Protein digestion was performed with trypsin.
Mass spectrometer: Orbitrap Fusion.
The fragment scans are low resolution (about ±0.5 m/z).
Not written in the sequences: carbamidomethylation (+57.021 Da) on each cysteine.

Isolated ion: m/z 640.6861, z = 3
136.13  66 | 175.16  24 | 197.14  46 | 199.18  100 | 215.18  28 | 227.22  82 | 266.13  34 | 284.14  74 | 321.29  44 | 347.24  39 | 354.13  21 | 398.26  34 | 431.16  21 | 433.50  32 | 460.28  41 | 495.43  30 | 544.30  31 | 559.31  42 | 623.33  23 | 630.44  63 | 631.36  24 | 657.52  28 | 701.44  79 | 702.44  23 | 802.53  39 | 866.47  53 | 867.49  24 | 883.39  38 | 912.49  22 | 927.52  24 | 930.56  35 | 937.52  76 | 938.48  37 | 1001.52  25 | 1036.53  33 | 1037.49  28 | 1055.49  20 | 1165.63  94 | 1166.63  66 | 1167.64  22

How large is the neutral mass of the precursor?
Neutral mass = 3 × (m/z − 1.00728) = 1919.036 Da.

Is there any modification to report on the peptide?
Negative.

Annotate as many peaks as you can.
{"a(2)": 199.18, "b(2)": 227.22, "y(7)": 701.44, "immonium Y": 136.13, "y(6)": 630.44, "y(5)": 559.31, "y(4)": 460.28, "y(3)": 347.24, "y(8)": 802.53, "y(9)": 930.56, "b(6)": 657.52, "y(10)": 1001.52, "y(1)": 175.16, "y(6) iso1": 631.36, "y(12)-H2O(2+)": 623.33, "y(7) iso1": 702.44, "y(9)-H2O": 912.49}

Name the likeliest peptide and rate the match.
LLVDTDVYAQTAAVLATR (0.99)

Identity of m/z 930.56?
Ion: y(9). m/z: 930.56. Corresponds to the last 9 residues (QTAAVLATR), charge 1+.